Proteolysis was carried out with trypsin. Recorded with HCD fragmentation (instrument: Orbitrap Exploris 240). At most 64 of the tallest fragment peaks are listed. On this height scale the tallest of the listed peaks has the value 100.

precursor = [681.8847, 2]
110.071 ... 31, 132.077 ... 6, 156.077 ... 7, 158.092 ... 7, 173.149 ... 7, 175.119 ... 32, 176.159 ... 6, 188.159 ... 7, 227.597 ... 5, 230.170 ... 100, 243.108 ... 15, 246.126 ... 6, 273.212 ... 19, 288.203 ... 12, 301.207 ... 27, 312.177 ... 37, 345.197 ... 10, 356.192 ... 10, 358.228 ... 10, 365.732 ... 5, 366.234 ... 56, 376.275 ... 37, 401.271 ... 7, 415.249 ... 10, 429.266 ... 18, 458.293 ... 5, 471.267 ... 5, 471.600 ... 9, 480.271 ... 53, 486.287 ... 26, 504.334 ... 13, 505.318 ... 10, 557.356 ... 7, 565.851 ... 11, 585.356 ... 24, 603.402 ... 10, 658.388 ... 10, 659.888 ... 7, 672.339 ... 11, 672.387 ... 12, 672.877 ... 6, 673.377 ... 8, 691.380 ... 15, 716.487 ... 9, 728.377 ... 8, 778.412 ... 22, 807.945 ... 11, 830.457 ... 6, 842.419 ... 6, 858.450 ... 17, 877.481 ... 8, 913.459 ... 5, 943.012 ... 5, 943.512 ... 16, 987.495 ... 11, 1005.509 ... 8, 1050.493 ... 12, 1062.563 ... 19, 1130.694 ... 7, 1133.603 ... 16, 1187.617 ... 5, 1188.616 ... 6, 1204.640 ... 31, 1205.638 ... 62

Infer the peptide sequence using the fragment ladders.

The 2+ precursor at m/z 681.8847 corresponds to a neutral mass of 1361.755 Da.

y ladder (C-terminus first), start = water + proton (19.018):
y1 376.275: +357.257 = K(+229.16)
y2 505.318: +129.043 = E
y ion 691.380: +186.062 = perhaps W, or A + D, or E + G (order unknown)
y ion 778.412: +87.032 = S
y ion 877.481: +99.069 = V
y ion 1062.563: +185.082 = perhaps A + N, or G + Q (order unknown)
MH+ minus the last y ion: 300.20 = A with the terminal +229.16

b series, reading in from the N-terminus, initial value a proton (1.007):
b1 301.207: +300.200 = A with the terminal +229.16
b2 358.228: +57.021 = G
b3 415.249: +57.021 = G
b4 486.287: +71.038 = A
b5 585.356: +99.069 = V
b6 672.387: +87.031 = S
b ion 858.450: +186.063 = perhaps W, or A + D, or E + G (order unknown)
b ion 987.495: +129.045 = E
End of the b ladder to MH+ - H2O: 357.26 = K(+229.16)

Result: [TMT6plex]-AGGAVS[186.063]EK[TMT6plex], incomplete where a mass is shown.

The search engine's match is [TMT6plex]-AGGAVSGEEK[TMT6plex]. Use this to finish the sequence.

- GE: calculated 186.064, observed 186.063
Whole peptide: calculated 1361.756 Da, measured 1361.755.

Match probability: 99%
Ions assigned: {"intact tag": 230.170, "a1": 273.212, "b1": 301.207, "b2": 358.228, "y1": 376.275, "b3": 415.249, "a4": 458.293, "b4": 486.287, "y2": 505.318, "a5": 557.356, "b5": 585.356, "b6": 672.387, "prec-H2O 2+": 672.877, "prec-NH3 2+": 673.377, "y4": 691.380, "y5": 778.412, "a8": 830.457, "b8": 858.450, "y6": 877.481, "b9": 987.495, "y9": 1062.563}